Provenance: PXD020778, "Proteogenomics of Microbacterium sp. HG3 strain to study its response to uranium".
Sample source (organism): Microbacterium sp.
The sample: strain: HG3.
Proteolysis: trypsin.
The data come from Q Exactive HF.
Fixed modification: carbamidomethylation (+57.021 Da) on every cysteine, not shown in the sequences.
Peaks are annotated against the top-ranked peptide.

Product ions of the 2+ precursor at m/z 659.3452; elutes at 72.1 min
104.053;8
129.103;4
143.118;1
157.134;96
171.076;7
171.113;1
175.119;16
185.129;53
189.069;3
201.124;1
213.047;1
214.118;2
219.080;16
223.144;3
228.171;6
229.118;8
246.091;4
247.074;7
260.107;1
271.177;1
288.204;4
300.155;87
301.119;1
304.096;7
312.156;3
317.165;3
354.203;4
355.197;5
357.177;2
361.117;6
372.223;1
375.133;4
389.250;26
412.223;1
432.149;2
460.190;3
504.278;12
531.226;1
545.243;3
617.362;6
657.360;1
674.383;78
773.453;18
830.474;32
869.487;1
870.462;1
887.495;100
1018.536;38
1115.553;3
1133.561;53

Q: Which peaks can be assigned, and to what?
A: y9 at 887.495, a2 at 157.134, b3 at 300.155, y6 at 674.383, y11 at 1133.561, b2 at 185.129, y10 at 1018.536, y8 at 830.474, y3 at 389.250, y7 at 773.453, y1 at 175.119, int DM-CO at 219.080, y4 at 504.278, int LD at 229.118, imm. M at 104.053, int DM at 247.074, int DMG at 304.096, int DMGG at 361.117, y5 at 617.362, int MGG at 246.091, y2 at 288.204, int MG at 189.069, b6 at 545.243, y11-H2O at 1115.553, int GGV at 214.118, int GL at 171.113, y6-NH3 at 657.360, y3-NH3 at 372.223, y9-NH3 at 870.462, y9-H2O at 869.487, int GL-CO at 143.118, int LD-CO at 201.124, y2-NH3 at 271.177

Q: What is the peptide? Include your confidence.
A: ALDMGGVGLDTLR
Estimated probability: 99%

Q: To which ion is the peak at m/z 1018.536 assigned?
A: m/z 1018.536 is y10: the last 10 residues (MGGVGLDTLR), charge 1+.

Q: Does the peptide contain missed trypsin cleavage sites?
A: It has none.